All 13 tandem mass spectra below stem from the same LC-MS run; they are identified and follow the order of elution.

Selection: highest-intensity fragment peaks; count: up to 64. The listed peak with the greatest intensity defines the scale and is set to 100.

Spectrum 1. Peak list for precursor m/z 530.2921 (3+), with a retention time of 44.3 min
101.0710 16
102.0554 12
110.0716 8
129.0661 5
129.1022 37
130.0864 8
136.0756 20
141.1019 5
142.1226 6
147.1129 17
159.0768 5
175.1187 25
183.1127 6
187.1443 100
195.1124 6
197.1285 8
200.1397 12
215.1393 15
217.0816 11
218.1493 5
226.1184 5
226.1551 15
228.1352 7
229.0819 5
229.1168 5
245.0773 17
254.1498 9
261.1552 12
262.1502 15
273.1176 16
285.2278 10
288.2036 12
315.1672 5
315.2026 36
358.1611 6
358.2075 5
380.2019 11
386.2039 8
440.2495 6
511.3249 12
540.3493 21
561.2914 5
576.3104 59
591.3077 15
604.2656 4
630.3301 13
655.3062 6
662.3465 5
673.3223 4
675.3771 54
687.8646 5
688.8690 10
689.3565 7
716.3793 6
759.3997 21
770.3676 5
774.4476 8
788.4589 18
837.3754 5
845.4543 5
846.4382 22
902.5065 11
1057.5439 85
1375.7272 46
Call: TLDEIDKAYPKPAK, probability 90%
Ion assignments:
102.0554 → immonium E
129.1022 → y1-H2O
130.0864 → y1-NH3
136.0756 → immonium Y
147.1129 → y1
187.1443 → a2
197.1285 → b2-H2O
200.1397 → y2-H2O
215.1393 → b2
218.1493 → y2
315.1672 → int. DKA
315.2026 → y3
358.1611 → int. LDE
540.3493 → y5
687.8646 → y12(2+)
774.4476 → y7
Probably mixed in: SANLVSNSLR, 2+, precursor 530.79. Ions: b2 159.0768, y1 175.1187, b3 273.1176, y2 288.2036, b4 386.2039, y5 576.3104, y6 675.3771, y7 788.4589, y8 902.5065

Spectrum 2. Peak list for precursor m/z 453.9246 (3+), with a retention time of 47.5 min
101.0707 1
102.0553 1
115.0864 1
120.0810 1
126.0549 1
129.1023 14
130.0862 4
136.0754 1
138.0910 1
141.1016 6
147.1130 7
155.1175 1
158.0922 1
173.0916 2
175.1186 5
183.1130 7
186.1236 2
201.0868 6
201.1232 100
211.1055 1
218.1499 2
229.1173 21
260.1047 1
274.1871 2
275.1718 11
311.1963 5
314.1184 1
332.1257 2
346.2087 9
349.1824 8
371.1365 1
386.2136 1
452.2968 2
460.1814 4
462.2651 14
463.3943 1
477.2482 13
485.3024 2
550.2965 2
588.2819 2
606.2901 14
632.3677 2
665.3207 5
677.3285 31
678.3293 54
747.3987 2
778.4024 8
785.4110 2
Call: KVSVAQDGLLSSR, probability 90%
Ion assignments:
101.0707 → immonium Q
158.0922 → y1-NH3
175.1186 → y1
349.1824 → y3
462.2651 → y4
485.3024 → b5
632.3677 → y6
747.3987 → y7
785.4110 → b8
Probably mixed in: DLAEMAGAK, 2+, precursor 453.22. Ions: y1 147.1130, y2 218.1499, b2 229.1173, y3 275.1718, y4 346.2087, y5 477.2482, y6 606.2901, y7 677.3285

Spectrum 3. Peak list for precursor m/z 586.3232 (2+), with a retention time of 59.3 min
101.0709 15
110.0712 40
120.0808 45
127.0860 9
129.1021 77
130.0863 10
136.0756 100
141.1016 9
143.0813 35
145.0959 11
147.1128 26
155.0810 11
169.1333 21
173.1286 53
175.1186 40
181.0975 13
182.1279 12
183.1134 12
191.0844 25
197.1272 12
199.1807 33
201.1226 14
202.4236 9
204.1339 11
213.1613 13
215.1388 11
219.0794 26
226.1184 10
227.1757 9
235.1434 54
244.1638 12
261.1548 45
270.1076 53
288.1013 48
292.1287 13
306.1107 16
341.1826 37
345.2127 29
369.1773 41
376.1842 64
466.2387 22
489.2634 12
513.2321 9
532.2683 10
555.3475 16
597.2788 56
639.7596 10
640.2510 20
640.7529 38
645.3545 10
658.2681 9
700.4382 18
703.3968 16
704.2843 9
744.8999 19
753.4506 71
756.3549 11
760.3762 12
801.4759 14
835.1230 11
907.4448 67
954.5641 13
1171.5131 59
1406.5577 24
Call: SMSLPTPLPTK, probability 99%
Ion assignments:
129.1021 → y1-H2O
130.0863 → y1-NH3
147.1128 → y1
191.0844 → a2
219.0794 → b2
288.1013 → b3-H2O
306.1107 → b3
345.2127 → y3
555.3475 → y5
753.4506 → y7

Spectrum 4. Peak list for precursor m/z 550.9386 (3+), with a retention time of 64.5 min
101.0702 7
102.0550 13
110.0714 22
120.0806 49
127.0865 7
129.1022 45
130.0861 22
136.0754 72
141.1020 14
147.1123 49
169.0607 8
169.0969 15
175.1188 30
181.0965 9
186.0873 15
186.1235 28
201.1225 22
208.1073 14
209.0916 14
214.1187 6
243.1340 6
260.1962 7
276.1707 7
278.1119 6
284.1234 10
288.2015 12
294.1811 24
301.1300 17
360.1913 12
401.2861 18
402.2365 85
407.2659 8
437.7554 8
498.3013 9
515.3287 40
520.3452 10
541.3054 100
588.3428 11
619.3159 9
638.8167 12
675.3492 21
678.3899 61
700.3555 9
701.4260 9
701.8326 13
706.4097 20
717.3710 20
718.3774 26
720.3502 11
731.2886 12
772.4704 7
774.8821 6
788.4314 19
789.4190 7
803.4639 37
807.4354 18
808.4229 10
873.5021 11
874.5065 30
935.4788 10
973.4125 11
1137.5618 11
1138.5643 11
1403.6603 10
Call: NVYHGC[Carbamidomethyl]LEYNLLR, probability 99%
Ion assignments:
102.0550 → immonium E
110.0714 → immonium H
136.0754 → immonium Y
175.1188 → y1
186.1235 → a2
214.1187 → b2
288.2015 → y2
401.2861 → y3
498.3013 → y4-NH3
515.3287 → y4
678.3899 → y5
731.2886 → b6
789.4190 → y6-H2O
807.4354 → y6
973.4125 → b8
1137.5618 → y9
1138.5643 → y9+i

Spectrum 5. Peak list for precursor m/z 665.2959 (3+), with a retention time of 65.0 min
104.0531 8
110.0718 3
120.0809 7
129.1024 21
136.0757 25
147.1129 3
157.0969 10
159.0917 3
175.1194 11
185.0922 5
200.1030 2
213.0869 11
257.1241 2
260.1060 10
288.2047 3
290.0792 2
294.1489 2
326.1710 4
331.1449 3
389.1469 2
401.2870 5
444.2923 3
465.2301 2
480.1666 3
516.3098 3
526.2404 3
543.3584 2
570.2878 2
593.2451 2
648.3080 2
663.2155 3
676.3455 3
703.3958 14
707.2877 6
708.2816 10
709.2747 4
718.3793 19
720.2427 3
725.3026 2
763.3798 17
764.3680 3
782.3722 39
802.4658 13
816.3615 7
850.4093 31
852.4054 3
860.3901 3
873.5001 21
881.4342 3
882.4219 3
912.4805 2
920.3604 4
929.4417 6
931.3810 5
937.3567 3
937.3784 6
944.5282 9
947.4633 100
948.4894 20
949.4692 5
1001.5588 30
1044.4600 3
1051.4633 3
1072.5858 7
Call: GVEC[Carbamidomethyl]NC[Carbamidomethyl]LDVPSSC[Carbamidomethyl]DLIR, probability 99%
Ion assignments:
129.1024 → a2
157.0969 → b2
175.1194 → y1
288.2047 → y2
389.1469 → int. VEC[Carbamidomethyl]
401.2870 → y3
465.2301 → y8-H2O(2+)
516.3098 → y4
676.3455 → y5
720.2427 → b6
763.3798 → y6
850.4093 → y7
929.4417 → y8-H2O
947.4633 → y8

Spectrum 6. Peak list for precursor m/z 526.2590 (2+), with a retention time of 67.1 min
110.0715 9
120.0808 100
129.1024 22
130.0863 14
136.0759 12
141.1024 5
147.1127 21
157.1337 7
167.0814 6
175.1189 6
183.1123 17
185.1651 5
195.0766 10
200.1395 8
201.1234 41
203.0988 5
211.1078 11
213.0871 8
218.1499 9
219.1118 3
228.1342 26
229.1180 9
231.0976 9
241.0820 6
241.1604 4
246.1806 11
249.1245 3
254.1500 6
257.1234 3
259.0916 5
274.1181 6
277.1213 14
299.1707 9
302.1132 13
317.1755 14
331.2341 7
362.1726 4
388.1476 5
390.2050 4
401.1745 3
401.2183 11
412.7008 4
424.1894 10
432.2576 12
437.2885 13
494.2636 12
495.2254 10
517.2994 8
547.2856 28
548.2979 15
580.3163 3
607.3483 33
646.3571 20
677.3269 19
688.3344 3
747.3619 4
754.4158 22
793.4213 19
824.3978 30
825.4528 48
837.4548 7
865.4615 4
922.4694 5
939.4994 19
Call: EEFVDWVK, probability 99%
Ion assignments:
120.0808 → immonium F
129.1024 → y1-H2O
130.0863 → y1-NH3
147.1127 → y1
231.0976 → a2
241.0820 → b2-H2O
246.1806 → y2
259.0916 → b2
362.1726 → int. FVD
388.1476 → b3-H2O
432.2576 → y3
547.2856 → y4
646.3571 → y5
793.4213 → y6
922.4694 → y7

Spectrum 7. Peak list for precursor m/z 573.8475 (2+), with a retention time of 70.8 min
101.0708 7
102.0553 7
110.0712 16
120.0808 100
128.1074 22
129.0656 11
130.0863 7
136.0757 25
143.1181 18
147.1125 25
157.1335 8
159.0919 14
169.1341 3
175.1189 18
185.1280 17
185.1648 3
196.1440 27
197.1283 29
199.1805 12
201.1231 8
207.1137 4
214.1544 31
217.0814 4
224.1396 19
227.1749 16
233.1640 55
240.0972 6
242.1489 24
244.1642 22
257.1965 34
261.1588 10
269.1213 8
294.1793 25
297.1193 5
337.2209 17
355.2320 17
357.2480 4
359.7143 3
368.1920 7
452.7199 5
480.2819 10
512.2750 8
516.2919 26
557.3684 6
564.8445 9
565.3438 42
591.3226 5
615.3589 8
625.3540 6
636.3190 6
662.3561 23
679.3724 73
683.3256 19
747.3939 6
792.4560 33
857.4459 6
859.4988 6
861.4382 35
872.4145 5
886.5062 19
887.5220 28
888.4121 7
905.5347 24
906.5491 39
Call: QLLIAQSVFK, probability 99%
Ion assignments:
101.0708 → a1
120.0808 → immonium F
130.0863 → y1-NH3
147.1125 → y1
157.1335 → int. IA-CO
185.1280 → int. IA
199.1805 → int. LL-CO
214.1544 → a2
224.1396 → b2-H2O
227.1749 → int. LL
242.1489 → b2
294.1793 → y2
337.2209 → b3-H2O
355.2320 → b3
480.2819 → y4
564.8445 → precursor-H2O(2+)
679.3724 → y6
792.4560 → y7
887.5220 → y8-H2O
905.5347 → y8

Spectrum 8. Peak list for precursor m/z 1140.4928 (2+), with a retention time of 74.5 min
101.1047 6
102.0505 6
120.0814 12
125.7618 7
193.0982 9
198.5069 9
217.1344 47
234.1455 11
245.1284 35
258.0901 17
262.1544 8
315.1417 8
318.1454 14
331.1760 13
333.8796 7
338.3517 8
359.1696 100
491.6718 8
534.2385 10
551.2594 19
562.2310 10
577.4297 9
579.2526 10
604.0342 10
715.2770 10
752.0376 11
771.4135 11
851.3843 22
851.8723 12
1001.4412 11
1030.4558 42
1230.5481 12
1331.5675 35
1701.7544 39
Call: GYPFNPC[Carbamidomethyl]LTEADYM[Oxidation]ELESK, probability 90%
Ion assignments:
120.0814 → immonium F
193.0982 → a2
234.1455 → y2
318.1454 → b3
359.1696 → int. PFN
551.2594 → a5
562.2310 → b5-NH3
579.2526 → b5
851.3843 → y14(2+)
1030.4558 → y8
1331.5675 → y11
1701.7544 → y14

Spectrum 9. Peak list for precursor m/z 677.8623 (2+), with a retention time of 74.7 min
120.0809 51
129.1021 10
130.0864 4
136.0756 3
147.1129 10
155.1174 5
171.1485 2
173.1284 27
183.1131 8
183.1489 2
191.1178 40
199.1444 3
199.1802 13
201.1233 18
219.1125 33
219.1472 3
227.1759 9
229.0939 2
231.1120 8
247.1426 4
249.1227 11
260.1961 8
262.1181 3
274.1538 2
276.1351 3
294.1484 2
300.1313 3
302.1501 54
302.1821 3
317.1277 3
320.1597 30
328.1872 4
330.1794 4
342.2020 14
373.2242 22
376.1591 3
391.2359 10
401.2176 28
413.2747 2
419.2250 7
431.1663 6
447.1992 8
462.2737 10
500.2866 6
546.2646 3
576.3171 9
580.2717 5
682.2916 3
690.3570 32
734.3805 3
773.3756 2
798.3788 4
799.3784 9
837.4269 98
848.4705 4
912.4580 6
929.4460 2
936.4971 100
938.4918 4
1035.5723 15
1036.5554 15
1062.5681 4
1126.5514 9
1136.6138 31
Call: AFTVVFNNAMLK, probability 99%
Ion assignments:
120.0809 → immonium F
129.1021 → y1-H2O
130.0864 → y1-NH3
147.1129 → y1
171.1485 → int. VV-CO
173.1284 → int. TV-CO
183.1131 → int. TV-H2O
191.1178 → a2
199.1444 → int. VV
201.1233 → int. TV
219.1125 → b2
219.1472 → int. VF-CO
229.0939 → int. NN
231.1120 → int. FT-H2O
247.1426 → int. VF
249.1227 → int. FT
260.1961 → y2
262.1181 → int. FN
300.1313 → int. NNA
302.1501 → b3-H2O
317.1277 → int. NAM
320.1597 → b3
373.2242 → y3-H2O
376.1591 → int. FNN
391.2359 → y3
401.2176 → b4-H2O
419.2250 → b4
447.1992 → int. FNNA
462.2737 → y4
500.2866 → b5-H2O
576.3171 → y5
690.3570 → y6
837.4269 → y7
936.4971 → y8
1035.5723 → y9
1136.6138 → y10

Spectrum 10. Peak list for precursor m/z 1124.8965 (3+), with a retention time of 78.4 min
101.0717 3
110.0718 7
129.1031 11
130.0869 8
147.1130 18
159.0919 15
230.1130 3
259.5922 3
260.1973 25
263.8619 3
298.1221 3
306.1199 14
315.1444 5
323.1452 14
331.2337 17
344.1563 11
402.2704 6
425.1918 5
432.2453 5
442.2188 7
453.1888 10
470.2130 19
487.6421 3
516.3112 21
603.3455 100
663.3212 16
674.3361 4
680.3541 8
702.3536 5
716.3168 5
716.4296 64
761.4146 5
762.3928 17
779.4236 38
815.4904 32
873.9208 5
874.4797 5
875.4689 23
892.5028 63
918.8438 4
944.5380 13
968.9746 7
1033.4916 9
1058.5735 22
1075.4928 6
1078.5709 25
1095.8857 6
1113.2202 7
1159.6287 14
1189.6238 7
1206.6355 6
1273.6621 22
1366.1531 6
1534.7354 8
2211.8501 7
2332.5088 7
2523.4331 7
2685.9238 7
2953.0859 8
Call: QGHFPLVIWQTGSGTQTNM[Oxidation]NTNEVISNAAIK, probability 99%
Ion assignments:
101.0717 → a1
110.0718 → immonium H
129.1031 → y1-H2O
130.0869 → y1-NH3
147.1130 → y1
159.0919 → immonium W
230.1130 → int. QT
260.1973 → y2
306.1199 → b3-NH3
315.1444 → int. WQ
323.1452 → b3
331.2337 → y3
344.1563 → int. QTN
402.2704 → y4
442.2188 → a4
453.1888 → b4-NH3
470.2130 → b4
516.3112 → y5
603.3455 → y6
663.3212 → b6-NH3
674.3361 → b12-NH3(2+)
680.3541 → b6
702.3536 → y13-NH3(2+)
716.4296 → y7
761.4146 → b7-H2O
762.3928 → b7-NH3
779.4236 → b7
815.4904 → y8
873.9208 → y16-NH3(2+)
874.4797 → b8-H2O
875.4689 → b8-NH3
892.5028 → b8
944.5380 → y9
1033.4916 → y20(2+)
1058.5735 → y10
1075.4928 → y21-NH3(2+)
1078.5709 → b9
1159.6287 → y11
1189.6238 → b10-NH3
1206.6355 → b10
1273.6621 → y12
1534.7354 → y14

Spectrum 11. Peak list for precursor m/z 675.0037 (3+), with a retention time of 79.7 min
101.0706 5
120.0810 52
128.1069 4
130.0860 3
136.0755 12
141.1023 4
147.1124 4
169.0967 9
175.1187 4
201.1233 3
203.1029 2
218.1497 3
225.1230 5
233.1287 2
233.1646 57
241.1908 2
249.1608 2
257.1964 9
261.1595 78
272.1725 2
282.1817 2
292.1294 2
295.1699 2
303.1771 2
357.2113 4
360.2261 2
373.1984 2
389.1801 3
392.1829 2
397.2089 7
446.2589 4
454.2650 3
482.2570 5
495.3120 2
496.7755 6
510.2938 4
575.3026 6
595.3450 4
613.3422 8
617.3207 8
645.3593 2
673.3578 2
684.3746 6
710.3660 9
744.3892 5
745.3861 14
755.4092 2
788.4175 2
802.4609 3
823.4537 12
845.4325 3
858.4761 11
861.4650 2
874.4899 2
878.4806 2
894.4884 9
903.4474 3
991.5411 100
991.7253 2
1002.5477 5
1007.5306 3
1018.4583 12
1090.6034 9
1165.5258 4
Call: KLDPYQLFDDNVEDIAK, probability 99%
Ion assignments:
101.0706 → immonium Q
120.0810 → immonium F
130.0860 → y1-NH3
136.0755 → immonium Y
147.1124 → y1
201.1233 → y2-NH3
218.1497 → y2
357.2113 → b3
373.1984 → b6(2+)
389.1801 → int. PYQ
446.2589 → y4
454.2650 → b4
575.3026 → y5
617.3207 → b5
745.3861 → b6
788.4175 → y7
858.4761 → b7
903.4474 → y8
1018.4583 → y9
1165.5258 → y10
Probably mixed in: IFVPAIDLYATK, 2+, precursor 675.89. Ions: b2 261.1595, b3 360.2261, y4 482.2570, y5 595.3450, y6 710.3660, y7 823.4537, y8 894.4884, y9 991.5411

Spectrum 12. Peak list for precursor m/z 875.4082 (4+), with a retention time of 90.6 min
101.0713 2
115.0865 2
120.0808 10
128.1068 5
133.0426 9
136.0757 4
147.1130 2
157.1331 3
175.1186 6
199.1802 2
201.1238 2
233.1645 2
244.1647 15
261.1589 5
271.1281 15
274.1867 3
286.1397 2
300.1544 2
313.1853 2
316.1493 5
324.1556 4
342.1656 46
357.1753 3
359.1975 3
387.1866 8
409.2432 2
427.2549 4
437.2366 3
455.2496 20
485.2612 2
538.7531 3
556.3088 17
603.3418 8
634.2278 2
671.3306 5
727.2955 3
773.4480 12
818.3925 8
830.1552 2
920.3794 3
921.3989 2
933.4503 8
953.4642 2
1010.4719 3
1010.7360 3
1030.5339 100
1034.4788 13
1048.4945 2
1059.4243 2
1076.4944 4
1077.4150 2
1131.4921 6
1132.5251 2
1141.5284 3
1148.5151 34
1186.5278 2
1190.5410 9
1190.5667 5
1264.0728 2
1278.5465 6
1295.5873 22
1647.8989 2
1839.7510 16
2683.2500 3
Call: LSDAPANC[Carbamidomethyl]M[Oxidation]TPTM[Oxidation]FAQAAVDALC[Carbamidomethyl]PC[Carbamidomethyl]GITVEVR, probability 90%
Ion assignments:
101.0713 → immonium Q
120.0808 → immonium F
133.0426 → immonium C(cam)
175.1186 → y1
201.1238 → b2
274.1867 → y2
286.1397 → int. AVD
300.1544 → int. TPT
316.1493 → b3
357.1753 → int. AAVD
387.1866 → b4
603.3418 → y5
773.4480 → y7
1030.5339 → y9
1059.4243 → b10-H2O
1190.5667 → y10
1839.7510 → b17

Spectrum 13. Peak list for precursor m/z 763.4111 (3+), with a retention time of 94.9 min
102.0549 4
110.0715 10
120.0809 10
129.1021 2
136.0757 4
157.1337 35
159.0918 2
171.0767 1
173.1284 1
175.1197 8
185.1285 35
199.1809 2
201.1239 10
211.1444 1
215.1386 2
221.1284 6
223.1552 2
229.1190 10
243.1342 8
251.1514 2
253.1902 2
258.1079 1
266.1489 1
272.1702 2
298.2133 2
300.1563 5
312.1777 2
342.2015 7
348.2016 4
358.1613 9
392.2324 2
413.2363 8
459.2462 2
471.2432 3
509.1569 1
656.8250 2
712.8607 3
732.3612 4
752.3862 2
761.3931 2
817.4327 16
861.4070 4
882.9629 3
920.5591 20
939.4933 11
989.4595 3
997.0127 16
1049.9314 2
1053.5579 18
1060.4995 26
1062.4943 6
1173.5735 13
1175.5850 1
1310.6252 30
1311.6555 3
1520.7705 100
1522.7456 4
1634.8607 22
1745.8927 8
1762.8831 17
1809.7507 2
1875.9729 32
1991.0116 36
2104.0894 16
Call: ALLDLEIPLHIAQEC[Carbamidomethyl]LFHR, probability 99%
Ion assignments:
102.0549 → immonium E
110.0715 → immonium H
120.0809 → immonium F
157.1337 → a2
175.1197 → y1
185.1285 → b2
201.1239 → int. LD-CO
211.1444 → int. IP
215.1386 → int. LE-CO
223.1552 → int. LH-CO
229.1190 → int. LD
243.1342 → int. LE
251.1514 → int. LH
258.1079 → int. QE
298.2133 → b3
312.1777 → y2
342.2015 → int. LLD
348.2016 → int. PLH
358.1613 → int. DLE
413.2363 → b4
459.2462 → y3
471.2432 → int. LDLE
732.3612 → y5
752.3862 → y12-NH3(2+)
817.4327 → y13(2+)
861.4070 → y6
989.4595 → y7
1060.4995 → y8
1173.5735 → y9
1310.6252 → y10
1520.7705 → y12
1745.8927 → y14-NH3
1762.8831 → y14
1875.9729 → y15
1991.0116 → y16
2104.0894 → y17

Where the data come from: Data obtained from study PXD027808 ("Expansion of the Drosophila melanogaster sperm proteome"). The analysed material came from Drosophila melanogaster. Sperm in LDS buffer with reducing agent, 1D SDS-PAGE, in-gel trypsin digestion; nano C18 EASY-spray column, 120 min acetonitrile gradient; Q Exactive, data-dependent Top 20 MS/MS. The sample: strain: w1118; material: sperm from seminal vesicles; time: 7 days old; medium: cornmeal medium. For digestion, trypsin was used. Instrument used: Q Exactive.